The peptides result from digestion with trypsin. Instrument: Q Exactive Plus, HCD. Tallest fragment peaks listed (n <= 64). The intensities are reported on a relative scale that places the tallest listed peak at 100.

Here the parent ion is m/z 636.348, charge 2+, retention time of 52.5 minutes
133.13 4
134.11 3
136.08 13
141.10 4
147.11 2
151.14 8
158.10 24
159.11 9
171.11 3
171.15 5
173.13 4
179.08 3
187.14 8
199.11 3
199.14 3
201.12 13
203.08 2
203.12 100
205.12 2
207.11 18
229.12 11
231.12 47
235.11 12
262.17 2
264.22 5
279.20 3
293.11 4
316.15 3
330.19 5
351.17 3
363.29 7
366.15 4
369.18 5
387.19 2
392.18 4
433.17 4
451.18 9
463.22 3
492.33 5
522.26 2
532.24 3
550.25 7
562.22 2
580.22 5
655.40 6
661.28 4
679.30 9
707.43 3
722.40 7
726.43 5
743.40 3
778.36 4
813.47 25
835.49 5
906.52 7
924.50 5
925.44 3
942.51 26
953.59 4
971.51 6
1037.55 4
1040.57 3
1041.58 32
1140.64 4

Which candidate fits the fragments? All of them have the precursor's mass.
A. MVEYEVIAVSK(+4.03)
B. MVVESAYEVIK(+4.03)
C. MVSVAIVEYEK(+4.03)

B, peptide MVVESAYEVIK(+4.03).

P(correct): 99%
Peak identities:
- 203.12: a2
- 231.12: b2
- 1041.58: y9
- 942.51: y8
- 813.47: y7
- 207.11: internal AY-CO
- 201.12: internal VE-CO
- 136.08: imm(Y)
- 235.11: internal AY
- 229.12: internal VE
- 451.18: internal ESAY
- 151.14: y1
- 363.29: y3
- 655.40: y5
- 264.22: y2
- 726.43: y6
- 330.19: b3
- 171.15: internal VV-CO
- 492.33: y4
- 924.50: y8-H2O
- 133.13: y1-H2O
- 293.11: internal YE
- 392.18: internal YEV
- 1140.64: y10
- 199.14: internal VV
- 134.11: y1-NH3
- 463.22: internal AYEV
- 316.15: internal VES
- 387.19: internal VESA